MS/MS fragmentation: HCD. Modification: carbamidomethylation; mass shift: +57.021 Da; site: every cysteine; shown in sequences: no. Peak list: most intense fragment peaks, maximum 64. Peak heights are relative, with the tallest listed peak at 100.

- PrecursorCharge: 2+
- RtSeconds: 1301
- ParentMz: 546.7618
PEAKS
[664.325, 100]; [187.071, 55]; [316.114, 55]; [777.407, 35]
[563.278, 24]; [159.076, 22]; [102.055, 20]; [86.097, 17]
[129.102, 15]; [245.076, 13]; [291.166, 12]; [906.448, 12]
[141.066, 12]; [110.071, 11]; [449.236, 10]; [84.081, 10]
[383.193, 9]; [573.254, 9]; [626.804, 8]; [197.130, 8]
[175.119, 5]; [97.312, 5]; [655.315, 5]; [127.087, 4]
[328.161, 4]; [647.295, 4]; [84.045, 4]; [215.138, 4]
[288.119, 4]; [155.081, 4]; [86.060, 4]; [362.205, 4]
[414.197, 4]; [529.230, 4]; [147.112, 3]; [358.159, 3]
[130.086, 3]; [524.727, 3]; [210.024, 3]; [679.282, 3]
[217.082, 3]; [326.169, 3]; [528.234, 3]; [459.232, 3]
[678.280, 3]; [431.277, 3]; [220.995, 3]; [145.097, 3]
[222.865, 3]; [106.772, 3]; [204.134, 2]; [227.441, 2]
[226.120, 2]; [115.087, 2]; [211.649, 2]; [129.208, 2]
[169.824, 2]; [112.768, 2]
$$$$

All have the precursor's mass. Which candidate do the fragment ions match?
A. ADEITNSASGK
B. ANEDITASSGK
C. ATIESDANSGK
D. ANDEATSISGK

Best fit: A
Matched b and y ions by option: 11 for A, 4 for B, 3 for C and 3 for D.

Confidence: high
Fragment matches:
  147.11 y1
  204.13 y2
  291.17 y3
  362.21 y4
  449.24 y5
  563.28 y6
  664.33 y7
  777.41 y8
  906.45 y9
  187.07 b2
  316.11 b3
  129.10 y1-H2O
  130.09 y1-NH3
  647.30 y7-NH3
  159.08 a2
  288.12 a3
  197.13 IT-H2O internal
  215.14 IT internal
  217.08 DE-CO internal
  245.08 DE internal
  358.16 DEI internal
  84.05 imm(E-H2O)
  84.08 imm(K-NH3)
  86.10 imm(L/I)
  102.06 imm(E)